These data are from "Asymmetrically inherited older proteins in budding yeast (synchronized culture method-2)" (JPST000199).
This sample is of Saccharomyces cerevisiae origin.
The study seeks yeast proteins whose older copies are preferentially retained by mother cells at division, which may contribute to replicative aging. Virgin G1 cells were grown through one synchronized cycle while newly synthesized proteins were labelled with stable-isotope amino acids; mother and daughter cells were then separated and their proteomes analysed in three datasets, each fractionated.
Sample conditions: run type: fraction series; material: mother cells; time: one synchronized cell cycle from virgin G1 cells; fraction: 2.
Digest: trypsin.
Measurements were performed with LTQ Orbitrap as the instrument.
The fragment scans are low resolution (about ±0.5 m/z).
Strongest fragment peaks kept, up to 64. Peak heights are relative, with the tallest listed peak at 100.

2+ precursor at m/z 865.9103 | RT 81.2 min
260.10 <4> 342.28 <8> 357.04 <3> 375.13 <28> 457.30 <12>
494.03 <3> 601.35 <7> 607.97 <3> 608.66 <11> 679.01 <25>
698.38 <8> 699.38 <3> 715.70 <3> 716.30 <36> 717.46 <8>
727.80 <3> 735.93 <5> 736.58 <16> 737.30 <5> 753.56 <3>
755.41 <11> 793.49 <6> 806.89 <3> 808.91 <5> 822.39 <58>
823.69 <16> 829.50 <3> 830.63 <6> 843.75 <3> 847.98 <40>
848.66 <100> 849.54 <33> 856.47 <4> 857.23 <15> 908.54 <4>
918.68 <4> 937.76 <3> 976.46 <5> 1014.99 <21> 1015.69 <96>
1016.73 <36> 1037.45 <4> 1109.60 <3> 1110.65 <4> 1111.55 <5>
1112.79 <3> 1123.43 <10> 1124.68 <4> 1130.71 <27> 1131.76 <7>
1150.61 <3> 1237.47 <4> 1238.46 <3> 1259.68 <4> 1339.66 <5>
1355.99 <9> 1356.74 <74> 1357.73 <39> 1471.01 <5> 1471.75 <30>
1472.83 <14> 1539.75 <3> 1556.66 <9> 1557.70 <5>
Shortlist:
1. C(+57.02)VDPEDPYFNTLVR(+6.02) | very high
Mods: carbamidomethylation on C1 and a heavy SILAC label on R14 | Formula: C70[13C]6H113N19O25S | Monoisotopic mass: 1729.8077 Da | Precursor mass error: -1.0 ppm | Matched intensity: 57% | Bond coverage: 9 of 13 | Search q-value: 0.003 | Protein match: Exosome complex exonuclease DIS3 (DIS3, Q08162) | Position in protein: 793-806 | Protein's organism: Saccharomyces cerevisiae | Order not shown by the fragments: C1-V2, T11-R14
Explained peaks:
260.10 <4> [b2] 342.28 <8> [none] 357.04 <3> [b3-H2O] 375.13 <28> [b3] 457.30 <12> [none]
494.03 <3> [none] 601.35 <7> [b5] 607.97 <3> [none] 608.66 <11> [y5] 679.01 <25> [y11++]
698.38 <8> [b6-H2O] 699.38 <3> [b6-H2O isotope] 715.70 <3> [none] 716.30 <36> [b6] 717.46 <8> [b6 isotope]
727.80 <3> [none] 735.93 <5> [none] 736.58 <16> [y12++] 737.30 <5> [none] 753.56 <3> [none]
755.41 <11> [y6] 793.49 <6> [none] 806.89 <3> [none] 808.91 <5> [none] 822.39 <58> [none]
823.69 <16> [none] 829.50 <3> [none] 830.63 <6> [none] 843.75 <3> [none] 847.98 <40> [none]
848.66 <100> [none] 849.54 <33> [none] 856.47 <4> [none] 857.23 <15> [p-H2O++] 908.54 <4> [none]
918.68 <4> [y7] 937.76 <3> [none] 976.46 <5> [b8] 1014.99 <21> [none] 1015.69 <96> [y8]
1016.73 <36> [y8 isotope] 1037.45 <4> [none] 1109.60 <3> [none] 1110.65 <4> [none] 1111.55 <5> [none]
1112.79 <3> [none] 1123.43 <10> [b9] 1124.68 <4> [none] 1130.71 <27> [y9] 1131.76 <7> [y9 isotope]
1150.61 <3> [none] 1237.47 <4> [b10] 1238.46 <3> [b10 isotope] 1259.68 <4> [y10] 1339.66 <5> [y11-NH3]
1355.99 <9> [none] 1356.74 <74> [y11] 1357.73 <39> [y11 isotope] 1471.01 <5> [none] 1471.75 <30> [y12]
1472.83 <14> [y12 isotope] 1539.75 <3> [none] 1556.66 <9> [none] 1557.70 <5> [none]